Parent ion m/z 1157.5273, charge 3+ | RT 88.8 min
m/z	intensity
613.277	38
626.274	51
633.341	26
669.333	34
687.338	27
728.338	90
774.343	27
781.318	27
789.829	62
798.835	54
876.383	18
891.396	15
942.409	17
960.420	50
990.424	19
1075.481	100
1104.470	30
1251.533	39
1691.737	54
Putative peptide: (tmtpro)-EAQY(ph)NNFSGNSLPEYPTVPSYPGSGQWP (0.90)
PTMs: a TMTpro tag on the N-terminus and phosphorylation on Y4 | Chemical formula: C148[13C]7H218N35[15N]2O52P | Error: +3.9 ppm | Matched intensity: 62% | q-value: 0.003 | Protein match: Secretory carrier-associated membrane protein 4 (SCAMP4, Q969E2) | Location: 202-229 | Species: Homo sapiens | Measured neutral mass: 3469.560 Da
Assigned peaks: y7 = 728.338; y8 = 891.396; y10 = 1075.481; b4 = 876.383; b5 = 990.424; b6 = 1104.470; b7 = 1251.533; y6-H2O = 613.277; y9-H2O = 960.420; b12-H2O = 1691.737; internal PEYPTV = 687.338

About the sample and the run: Material from Homo sapiens was analysed. Phosphoproteomics study of how lung adenocarcinoma cells with ROS1 fusions adapt their signalling shortly after ALK/ROS1 kinase inhibition, focusing on Mig6 and EGFR feedback. Patient-derived ROS1 fusion cells (Cuto28) were treated with DMSO, afatinib, crizotinib or entrectinib, alone or combined with afatinib, in triplicate. The samples were TMT-multiplexed with a pooled boosting channel and profiled for tyrosine and global phosphorylation. Sample details: strain: Cuto28 (ROS1 fusion lung adenocarcinoma cell line); material: cells. Protease for the digest: trypsin. Instrument for these spectra: Q Exactive.